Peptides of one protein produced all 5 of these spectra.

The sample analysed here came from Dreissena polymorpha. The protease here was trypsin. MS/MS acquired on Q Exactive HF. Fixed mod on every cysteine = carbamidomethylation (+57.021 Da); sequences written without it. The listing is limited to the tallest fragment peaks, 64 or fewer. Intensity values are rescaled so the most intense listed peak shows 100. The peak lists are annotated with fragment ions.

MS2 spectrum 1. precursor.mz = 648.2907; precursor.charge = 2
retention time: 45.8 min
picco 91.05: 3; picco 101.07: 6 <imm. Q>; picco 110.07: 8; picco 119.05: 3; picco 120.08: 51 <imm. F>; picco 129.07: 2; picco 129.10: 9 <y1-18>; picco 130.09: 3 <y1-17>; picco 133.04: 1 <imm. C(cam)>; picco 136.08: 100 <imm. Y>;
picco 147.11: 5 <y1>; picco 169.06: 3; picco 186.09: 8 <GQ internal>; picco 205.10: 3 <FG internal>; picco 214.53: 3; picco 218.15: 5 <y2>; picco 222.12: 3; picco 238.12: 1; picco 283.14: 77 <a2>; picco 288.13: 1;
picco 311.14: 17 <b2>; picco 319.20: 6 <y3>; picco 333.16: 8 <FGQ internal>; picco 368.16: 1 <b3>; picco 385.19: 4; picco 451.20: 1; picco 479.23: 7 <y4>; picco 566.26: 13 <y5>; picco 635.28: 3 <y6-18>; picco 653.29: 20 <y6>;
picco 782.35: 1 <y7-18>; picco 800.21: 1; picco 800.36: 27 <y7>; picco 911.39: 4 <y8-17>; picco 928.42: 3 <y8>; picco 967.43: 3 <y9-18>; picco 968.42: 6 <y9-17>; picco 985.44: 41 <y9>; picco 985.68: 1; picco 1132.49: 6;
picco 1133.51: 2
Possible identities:
#1 YFGQFSSCTAK (0.99)

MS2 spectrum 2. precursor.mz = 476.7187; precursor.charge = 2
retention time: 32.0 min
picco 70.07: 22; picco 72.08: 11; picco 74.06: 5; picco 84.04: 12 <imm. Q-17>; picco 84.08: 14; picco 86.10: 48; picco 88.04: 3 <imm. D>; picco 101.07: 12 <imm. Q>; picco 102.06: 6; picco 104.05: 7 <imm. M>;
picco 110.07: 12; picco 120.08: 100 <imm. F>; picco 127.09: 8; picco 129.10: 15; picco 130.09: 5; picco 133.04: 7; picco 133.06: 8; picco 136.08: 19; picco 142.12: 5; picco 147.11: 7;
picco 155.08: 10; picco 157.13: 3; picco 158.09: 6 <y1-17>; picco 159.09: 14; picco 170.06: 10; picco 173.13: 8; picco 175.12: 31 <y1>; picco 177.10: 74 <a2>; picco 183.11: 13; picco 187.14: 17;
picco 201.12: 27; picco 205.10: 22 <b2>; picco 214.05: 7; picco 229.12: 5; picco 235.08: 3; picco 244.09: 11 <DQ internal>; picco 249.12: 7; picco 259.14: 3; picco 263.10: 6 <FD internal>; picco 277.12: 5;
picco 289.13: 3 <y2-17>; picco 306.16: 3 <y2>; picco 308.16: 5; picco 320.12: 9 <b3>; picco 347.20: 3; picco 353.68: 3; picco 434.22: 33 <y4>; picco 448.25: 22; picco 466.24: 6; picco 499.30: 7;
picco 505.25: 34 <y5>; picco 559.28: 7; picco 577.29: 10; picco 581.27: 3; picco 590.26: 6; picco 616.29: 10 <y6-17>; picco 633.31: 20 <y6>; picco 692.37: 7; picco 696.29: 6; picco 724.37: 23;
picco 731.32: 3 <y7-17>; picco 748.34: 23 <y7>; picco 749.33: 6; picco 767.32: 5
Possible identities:
#1 GFDQAGAMR (0.99)

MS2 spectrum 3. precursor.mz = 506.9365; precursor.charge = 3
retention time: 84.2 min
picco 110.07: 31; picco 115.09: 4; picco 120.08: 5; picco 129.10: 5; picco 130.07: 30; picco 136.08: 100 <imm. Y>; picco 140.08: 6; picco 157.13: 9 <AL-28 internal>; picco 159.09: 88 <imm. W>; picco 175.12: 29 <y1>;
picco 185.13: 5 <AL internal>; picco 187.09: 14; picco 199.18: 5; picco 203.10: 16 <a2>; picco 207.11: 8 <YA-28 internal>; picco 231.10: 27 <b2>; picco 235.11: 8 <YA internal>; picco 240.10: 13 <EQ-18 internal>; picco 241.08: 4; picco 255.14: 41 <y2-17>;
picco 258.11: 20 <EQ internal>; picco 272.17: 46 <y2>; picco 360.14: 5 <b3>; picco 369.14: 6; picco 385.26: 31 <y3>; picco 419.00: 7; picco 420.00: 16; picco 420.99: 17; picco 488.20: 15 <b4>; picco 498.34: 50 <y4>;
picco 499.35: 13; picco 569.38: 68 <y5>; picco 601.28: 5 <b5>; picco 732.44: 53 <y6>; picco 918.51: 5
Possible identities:
#1 TEEQLWYALLPR (0.99)

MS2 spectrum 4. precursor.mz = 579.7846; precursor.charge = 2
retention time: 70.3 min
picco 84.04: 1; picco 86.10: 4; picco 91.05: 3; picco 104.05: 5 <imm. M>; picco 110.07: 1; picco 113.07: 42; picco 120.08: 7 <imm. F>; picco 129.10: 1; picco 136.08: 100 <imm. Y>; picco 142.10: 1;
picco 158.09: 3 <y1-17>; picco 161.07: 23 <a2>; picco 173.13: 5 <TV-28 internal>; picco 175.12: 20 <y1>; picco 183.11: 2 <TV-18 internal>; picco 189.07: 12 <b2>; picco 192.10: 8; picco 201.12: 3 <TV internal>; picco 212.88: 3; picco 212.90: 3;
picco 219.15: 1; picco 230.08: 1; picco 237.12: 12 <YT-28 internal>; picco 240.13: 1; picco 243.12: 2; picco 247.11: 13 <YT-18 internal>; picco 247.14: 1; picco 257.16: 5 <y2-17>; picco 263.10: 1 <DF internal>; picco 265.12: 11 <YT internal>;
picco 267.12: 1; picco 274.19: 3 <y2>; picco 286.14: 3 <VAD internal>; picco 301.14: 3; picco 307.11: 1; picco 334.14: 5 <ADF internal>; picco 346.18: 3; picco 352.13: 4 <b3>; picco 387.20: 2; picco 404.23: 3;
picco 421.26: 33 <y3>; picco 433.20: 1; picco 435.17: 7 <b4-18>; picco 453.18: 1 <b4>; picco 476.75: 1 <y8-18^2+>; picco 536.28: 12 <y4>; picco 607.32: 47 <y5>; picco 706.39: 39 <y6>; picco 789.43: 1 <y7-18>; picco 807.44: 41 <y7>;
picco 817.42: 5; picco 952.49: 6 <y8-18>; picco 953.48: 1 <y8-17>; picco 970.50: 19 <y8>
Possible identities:
#1 GMYTVADFVR (0.99)

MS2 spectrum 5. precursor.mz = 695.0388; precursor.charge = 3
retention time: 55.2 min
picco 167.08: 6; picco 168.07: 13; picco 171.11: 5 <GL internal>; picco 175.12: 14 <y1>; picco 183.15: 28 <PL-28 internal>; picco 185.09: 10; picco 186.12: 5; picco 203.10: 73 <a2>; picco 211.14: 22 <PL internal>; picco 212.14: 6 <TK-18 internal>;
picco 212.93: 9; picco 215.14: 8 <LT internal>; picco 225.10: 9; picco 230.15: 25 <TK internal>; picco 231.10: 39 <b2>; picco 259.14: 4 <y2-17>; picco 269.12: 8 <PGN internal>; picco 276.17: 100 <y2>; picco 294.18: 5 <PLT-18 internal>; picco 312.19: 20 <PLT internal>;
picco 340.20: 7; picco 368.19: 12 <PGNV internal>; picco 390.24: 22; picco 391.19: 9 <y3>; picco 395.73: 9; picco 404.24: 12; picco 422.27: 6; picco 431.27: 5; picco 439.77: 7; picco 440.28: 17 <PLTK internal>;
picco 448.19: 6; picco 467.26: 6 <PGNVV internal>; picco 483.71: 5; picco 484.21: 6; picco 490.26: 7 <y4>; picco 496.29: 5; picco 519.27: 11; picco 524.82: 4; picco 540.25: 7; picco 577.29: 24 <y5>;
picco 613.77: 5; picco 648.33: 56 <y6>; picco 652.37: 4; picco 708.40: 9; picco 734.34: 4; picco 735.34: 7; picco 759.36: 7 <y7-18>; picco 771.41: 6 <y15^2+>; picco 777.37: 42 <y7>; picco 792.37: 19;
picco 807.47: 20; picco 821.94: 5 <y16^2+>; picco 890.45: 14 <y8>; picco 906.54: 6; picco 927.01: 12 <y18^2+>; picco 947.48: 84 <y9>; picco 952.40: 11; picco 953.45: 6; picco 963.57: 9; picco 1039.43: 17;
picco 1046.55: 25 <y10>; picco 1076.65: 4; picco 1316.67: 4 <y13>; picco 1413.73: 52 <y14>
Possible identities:
#1 TEPLTKPGNVVGLEASVDTR (0.99)

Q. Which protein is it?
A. beta-N-acetylhexosaminidase (DPMN_001001, A0A9D4MGY9).

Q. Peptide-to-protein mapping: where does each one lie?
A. GMYTVADFVR (438-447), YFGQFSSCTAK (561-571), GFDQAGAMR (572-580), TEPLTKPGNVVGLEASVDTR (765-784), TEEQLWYALLPR (788-799).

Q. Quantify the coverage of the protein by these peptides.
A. The peptides cover 62 of the 995 residues, i.e. 6%.